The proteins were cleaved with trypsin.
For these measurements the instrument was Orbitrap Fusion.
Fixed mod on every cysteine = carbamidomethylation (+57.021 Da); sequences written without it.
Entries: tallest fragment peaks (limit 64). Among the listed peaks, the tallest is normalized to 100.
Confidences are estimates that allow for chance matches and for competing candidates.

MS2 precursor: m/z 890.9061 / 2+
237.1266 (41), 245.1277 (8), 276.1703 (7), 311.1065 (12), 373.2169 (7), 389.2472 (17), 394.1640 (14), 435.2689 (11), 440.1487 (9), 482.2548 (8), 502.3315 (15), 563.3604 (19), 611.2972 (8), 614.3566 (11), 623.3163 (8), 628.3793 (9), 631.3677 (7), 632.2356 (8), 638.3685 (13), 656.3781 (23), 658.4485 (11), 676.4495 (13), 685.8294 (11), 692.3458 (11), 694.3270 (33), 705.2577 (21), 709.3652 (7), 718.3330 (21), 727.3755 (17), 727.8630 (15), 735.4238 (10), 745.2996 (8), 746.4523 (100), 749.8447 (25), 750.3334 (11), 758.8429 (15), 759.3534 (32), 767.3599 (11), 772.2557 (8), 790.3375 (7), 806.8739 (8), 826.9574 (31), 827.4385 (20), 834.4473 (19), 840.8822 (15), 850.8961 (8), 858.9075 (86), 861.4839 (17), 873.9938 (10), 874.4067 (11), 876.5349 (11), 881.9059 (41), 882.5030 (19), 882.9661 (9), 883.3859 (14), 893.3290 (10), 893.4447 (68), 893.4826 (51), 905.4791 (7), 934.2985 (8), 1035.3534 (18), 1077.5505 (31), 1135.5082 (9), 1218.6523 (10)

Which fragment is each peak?
746.4523 y6, 858.9075 prec-CH4SO++, 881.9059 prec-H2O++, 694.3270 y11++, 1077.5505 y9, 749.8447 y12-H2O++, 1035.3534 b8, 389.2472 y3, 861.4839 y7, 502.3315 y4, 758.8429 y12++, 750.3334 y12-NH3++, 440.1487 EYM(ox) internal

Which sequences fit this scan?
{"TYEYM(ox)SEDPFLNKK": "99%"}